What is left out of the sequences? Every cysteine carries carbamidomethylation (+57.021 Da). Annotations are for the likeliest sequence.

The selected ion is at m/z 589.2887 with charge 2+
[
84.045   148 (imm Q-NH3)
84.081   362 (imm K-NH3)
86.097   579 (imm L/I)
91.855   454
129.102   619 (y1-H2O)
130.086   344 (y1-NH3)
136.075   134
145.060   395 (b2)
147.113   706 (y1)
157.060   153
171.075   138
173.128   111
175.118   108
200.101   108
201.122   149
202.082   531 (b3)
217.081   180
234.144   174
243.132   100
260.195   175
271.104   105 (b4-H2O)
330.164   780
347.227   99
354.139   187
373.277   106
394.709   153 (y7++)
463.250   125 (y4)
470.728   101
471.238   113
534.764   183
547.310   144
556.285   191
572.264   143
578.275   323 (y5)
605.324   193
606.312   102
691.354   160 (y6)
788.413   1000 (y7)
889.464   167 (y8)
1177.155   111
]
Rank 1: SGGSTPLDSQTK
Probability: 99%
Modified residues: none | Elemental formula: C47H80N14O21 | Monoisotopic mass: 1176.5622 Da | Share of listed intensity explained: 56% | Cleavages seen: 8 of 11 | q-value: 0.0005 | Source protein: Bud neck protein 5 (BNI5, P53890) | Location: 270-281 | Protein's organism: Saccharomyces cerevisiae | Observed mass: 1176.563 Da

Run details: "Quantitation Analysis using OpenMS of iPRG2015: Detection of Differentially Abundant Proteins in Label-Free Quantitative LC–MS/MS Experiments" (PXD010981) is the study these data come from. Material from Saccharomyces cerevisiae was analysed. Sample conditions: strain: S288c (ATCC 204508); material: tryptic digest of whole cells with spiked-in protein digests; spike-in mixture: sample 1. Proteins were digested with trypsin. Fragmentation was carried out by HCD, with Q Exactive as the instrument.